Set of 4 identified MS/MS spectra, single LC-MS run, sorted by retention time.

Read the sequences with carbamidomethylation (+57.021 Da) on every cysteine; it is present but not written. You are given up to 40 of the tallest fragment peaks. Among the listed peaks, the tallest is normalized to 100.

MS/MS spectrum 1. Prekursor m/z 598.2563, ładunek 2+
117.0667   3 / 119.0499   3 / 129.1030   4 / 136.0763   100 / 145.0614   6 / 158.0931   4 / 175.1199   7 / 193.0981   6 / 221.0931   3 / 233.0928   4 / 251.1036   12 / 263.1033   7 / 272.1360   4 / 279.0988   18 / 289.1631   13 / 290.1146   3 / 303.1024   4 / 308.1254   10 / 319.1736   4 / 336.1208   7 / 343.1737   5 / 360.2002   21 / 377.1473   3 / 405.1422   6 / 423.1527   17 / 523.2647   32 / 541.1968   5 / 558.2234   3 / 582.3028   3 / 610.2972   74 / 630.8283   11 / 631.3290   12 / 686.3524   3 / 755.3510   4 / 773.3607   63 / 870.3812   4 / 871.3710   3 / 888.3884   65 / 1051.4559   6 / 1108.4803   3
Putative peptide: SGYDYSYAGGR [99%]
Monoisotopic mass: 1194.4942 Da
Mass error: +3.2 ppm
Source protein: Heterogeneous nuclear ribonucleoprotein K (HNRNPK, P61978)
Annotated peaks: a2 = 117.0667; immonium Y = 136.0763; b2 = 145.0614; y1-NH3 = 158.0931; y1 = 175.1199; int(GY-CO) = 193.0981; int(GY) = 221.0931; int(YS-H2O) = 233.0928; int(YS) = 251.1036; y3-NH3 = 272.1360; int(YD) = 279.0988; y3 = 289.1631; b3-H2O = 290.1146; b3 = 308.1254; int(GYD) = 336.1208; y4-NH3 = 343.1737; y4 = 360.2002; b4-H2O = 405.1422; b4 = 423.1527; y5 = 523.2647; y6 = 610.2972; y7-H2O = 755.3510; y7 = 773.3607; y8-H2O = 870.3812; y8 = 888.3884; y9 = 1051.4559; y10 = 1108.4803

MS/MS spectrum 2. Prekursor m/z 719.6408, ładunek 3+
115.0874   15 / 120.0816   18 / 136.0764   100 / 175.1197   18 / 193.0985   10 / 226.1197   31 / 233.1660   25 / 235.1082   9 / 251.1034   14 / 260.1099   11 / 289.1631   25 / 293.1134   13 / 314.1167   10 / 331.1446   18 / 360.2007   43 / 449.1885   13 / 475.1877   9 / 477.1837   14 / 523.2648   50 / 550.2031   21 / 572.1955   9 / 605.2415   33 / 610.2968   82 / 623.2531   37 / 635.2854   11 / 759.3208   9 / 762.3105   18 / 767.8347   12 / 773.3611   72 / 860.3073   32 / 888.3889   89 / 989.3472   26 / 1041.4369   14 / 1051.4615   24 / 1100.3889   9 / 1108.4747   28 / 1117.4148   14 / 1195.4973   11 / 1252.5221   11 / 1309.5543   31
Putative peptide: QMAYEPQGGSGYDYSYAGGR [99%]
Monoisotopic mass: 2155.8905 Da
Mass error: +4.6 ppm
Source protein: Heterogeneous nuclear ribonucleoprotein K (HNRNPK, P61978)
Annotated peaks: immonium Y = 136.0764; y1 = 175.1197; int(PQ) = 226.1197; int(AY) = 235.1082; int(YS) = 251.1034; b2 = 260.1099; y3 = 289.1631; int(YE) = 293.1134; b3-NH3 = 314.1167; b3 = 331.1446; y4 = 360.2007; b4-NH3 = 477.1837; y5 = 523.2648; b5-H2O = 605.2415; y6 = 610.2968; b5 = 623.2531; y15-NH3²⁺ = 759.3208; y15²⁺ = 767.8347; y7 = 773.3611; y8 = 888.3889; y9 = 1051.4615; y10 = 1108.4747; y11 = 1195.4973; y12 = 1252.5221; y13 = 1309.5543

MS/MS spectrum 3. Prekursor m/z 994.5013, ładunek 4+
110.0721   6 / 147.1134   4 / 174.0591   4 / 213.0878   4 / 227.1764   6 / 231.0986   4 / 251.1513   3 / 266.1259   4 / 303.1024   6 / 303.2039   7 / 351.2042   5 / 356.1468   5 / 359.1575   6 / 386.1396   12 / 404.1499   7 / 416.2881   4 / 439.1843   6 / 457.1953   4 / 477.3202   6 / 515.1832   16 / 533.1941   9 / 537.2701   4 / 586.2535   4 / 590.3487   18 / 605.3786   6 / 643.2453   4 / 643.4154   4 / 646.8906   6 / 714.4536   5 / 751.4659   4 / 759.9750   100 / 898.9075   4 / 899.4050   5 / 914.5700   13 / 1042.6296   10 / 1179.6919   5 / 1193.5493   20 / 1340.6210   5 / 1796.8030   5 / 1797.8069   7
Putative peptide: [Acetyl]-VECLNYQHYKGSDFDCELRLLIHQSLAGGIIGVK [90%]
Monoisotopic mass: 3973.9819 Da
Mass error: -1.5 ppm
Source protein: Heterogeneous nuclear ribonucleoprotein K (HNRNPK, P61978)
Annotated peaks: immonium H = 110.0721; y1 = 147.1134; int(LL) = 227.1764; int(IH) = 251.1513; int(QH) = 266.1259; y3 = 303.2039; y4 = 416.2881; int(LLIH) = 477.3202; y12²⁺ = 590.3487; y7 = 643.4154; y13²⁺ = 646.8906; y8 = 714.4536; y15-NH3²⁺ = 751.4659; y15²⁺ = 759.9750; y10 = 914.5700; y11 = 1042.6296; y12 = 1179.6919

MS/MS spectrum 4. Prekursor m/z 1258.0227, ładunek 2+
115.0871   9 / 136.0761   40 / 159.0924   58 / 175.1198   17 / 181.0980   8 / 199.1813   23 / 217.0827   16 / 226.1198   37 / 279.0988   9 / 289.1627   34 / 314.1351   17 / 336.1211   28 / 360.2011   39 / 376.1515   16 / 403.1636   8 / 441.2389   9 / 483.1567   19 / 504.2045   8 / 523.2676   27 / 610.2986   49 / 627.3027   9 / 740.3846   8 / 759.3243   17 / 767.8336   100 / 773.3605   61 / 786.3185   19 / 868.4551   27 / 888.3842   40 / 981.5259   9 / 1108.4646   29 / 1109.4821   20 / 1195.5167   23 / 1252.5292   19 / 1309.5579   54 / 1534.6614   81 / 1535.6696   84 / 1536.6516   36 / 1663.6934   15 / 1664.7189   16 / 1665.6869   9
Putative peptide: [Carbamyl]-EWQMAYEPQGGSGYDYSYAGGR [99%]
Monoisotopic mass: 2514.0183 Da
Mass error: +5.0 ppm
Source protein: Heterogeneous nuclear ribonucleoprotein K (HNRNPK, P61978)
Annotated peaks: immonium Y = 136.0761; immonium W = 159.0924; y1 = 175.1198; int(PQ) = 226.1198; int(YD) = 279.0988; y3 = 289.1627; int(GYD) = 336.1211; y4 = 360.2011; y5 = 523.2676; y6 = 610.2986; y15-NH3²⁺ = 759.3243; y15²⁺ = 767.8336; y7 = 773.3605; y8 = 888.3842; y10 = 1108.4646; y11 = 1195.5167; y12 = 1252.5292; y13 = 1309.5579; y15 = 1534.6614; y15 13C = 1535.6696; y16 = 1663.6934

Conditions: The sample was obtained from Homo sapiens. Peptides were fragmented with HCD.